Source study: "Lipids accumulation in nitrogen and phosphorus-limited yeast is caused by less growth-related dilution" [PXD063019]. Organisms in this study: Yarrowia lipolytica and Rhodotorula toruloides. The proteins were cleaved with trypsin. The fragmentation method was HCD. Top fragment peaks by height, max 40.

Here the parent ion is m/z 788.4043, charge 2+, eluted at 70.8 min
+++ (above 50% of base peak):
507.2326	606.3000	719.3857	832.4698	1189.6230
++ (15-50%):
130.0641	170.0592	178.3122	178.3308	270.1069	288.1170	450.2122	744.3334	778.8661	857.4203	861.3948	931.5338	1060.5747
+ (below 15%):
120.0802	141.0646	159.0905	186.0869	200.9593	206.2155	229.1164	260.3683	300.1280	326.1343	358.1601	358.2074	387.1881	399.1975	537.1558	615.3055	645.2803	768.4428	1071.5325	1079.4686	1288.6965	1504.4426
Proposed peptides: {"ASEVEEVILVGGMSR": 0.99}
Elemental formula: C66H114N18O24S
Calculated monoisotopic mass: 1574.7974 Da
Bonds covered: 9 of 14
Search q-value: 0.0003
Observed mass: 1574.794 Da
Marked peaks:
- y4, 450.2122
- y5 +G, 507.2326
- y6 +V, 606.3000
- y7 +L, 719.3857
- y8 +I, 832.4698
- y9 +V, 931.5338
- y10 +E, 1060.5747
- y11 +E, 1189.6230
- y12 +V, 1288.6965
- b3 +ASE, 288.1170
- b4 +V, 387.1881
- b6 +EE, 645.2803
- b7 +V, 744.3334
- b8 +I, 857.4203
- b2-H2O, 141.0646
- b3-H2O, 270.1069
- int EV, 229.1164
- int EVE, 358.1601